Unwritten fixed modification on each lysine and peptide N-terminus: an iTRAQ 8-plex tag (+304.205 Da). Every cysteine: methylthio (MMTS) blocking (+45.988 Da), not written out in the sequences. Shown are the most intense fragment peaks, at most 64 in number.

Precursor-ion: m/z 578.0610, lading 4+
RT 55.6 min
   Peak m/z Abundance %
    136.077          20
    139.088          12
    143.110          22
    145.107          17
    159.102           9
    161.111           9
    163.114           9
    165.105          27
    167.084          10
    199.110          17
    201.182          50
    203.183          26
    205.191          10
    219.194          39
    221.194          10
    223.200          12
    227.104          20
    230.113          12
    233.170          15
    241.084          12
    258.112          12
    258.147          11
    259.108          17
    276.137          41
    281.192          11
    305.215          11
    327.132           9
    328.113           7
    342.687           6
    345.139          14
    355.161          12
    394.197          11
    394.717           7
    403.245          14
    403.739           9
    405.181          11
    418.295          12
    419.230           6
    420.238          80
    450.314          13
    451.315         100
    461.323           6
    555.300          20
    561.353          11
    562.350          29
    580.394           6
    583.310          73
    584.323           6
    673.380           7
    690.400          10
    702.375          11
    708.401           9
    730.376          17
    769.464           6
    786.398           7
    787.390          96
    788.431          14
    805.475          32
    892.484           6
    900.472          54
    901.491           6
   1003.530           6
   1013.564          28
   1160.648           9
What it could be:
1. DYFGLLFQESPEQK [firm, 99%]
Molecular formula: C93[13C]14H161N23[15N]2O31
Theoretical neutral mass: 2308.2201 Da
Intensity explained: 62%
Bond coverage: 9 of 13
From protein: Band 4.1-like protein 2 (EPB41L2, O43491)
Protein positions: 257-270
Observed mass: 2308.215 Da
Order not fixed by the main ion series: Q8-S10, P11-Q13
Ion assignments:
m/z 451.315: y1
m/z 805.475: y4
m/z 403.245: y4++
m/z 420.238: b1
m/z 583.310: b2
m/z 730.376: b3
m/z 787.390: b4
m/z 900.472: b5
m/z 1013.564: b6
m/z 1160.648: b7
m/z 562.350: y2-NH3
m/z 690.400: y3-H2O
m/z 788.431: y4-NH3
m/z 1003.530: y6-H2O
m/z 555.300: a2
m/z 702.375: a3
m/z 199.110: internal-PE-CO
m/z 227.104: internal-PE
m/z 230.113: internal-QE-CO
m/z 258.112: internal-QE
m/z 276.137: internal-FQ
m/z 327.132: internal-QES-H2O
m/z 345.139: internal-QES
m/z 355.161: internal-PEQ
m/z 405.181: internal-FQE
m/z 136.077: Imm-Y
m/z 305.215: tag ion

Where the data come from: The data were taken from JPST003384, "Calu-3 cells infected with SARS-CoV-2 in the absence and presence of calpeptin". Sample origin: Homo sapiens. Experimental condition: strain: Calu-3; material: cells. Cleavage enzyme: trypsin. Acquisition instrument: TripleTOF 5600.